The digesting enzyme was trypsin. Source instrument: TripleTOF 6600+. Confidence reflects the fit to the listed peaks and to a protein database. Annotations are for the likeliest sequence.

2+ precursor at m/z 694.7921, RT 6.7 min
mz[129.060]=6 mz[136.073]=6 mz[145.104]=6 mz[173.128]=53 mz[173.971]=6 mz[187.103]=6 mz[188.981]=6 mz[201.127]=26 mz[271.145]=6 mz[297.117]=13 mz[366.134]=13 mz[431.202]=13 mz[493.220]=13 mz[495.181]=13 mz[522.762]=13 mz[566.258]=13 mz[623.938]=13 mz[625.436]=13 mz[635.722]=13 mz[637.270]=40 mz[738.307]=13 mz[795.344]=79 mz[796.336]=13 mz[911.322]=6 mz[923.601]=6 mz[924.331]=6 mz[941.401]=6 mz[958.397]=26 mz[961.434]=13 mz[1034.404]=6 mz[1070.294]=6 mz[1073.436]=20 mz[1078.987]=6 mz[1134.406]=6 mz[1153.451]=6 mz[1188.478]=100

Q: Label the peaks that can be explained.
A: Imm-Y at 136.07, a2 at 173.13, b2 at 201.13, y4 at 493.22, y6 at 637.27, y7 at 738.31, y8 at 795.34, y9 at 958.40, y10 at 1073.44, y11 at 1188.48

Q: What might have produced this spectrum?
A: TVDDYGTSGC[Carbamidomethyl]SAR (confident)

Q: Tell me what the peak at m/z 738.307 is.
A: The ion y7 gives the peak at m/z 738.307; it corresponds to the last 7 residues (TSGCSAR), charge 1+.

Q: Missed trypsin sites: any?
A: The peptide contains none.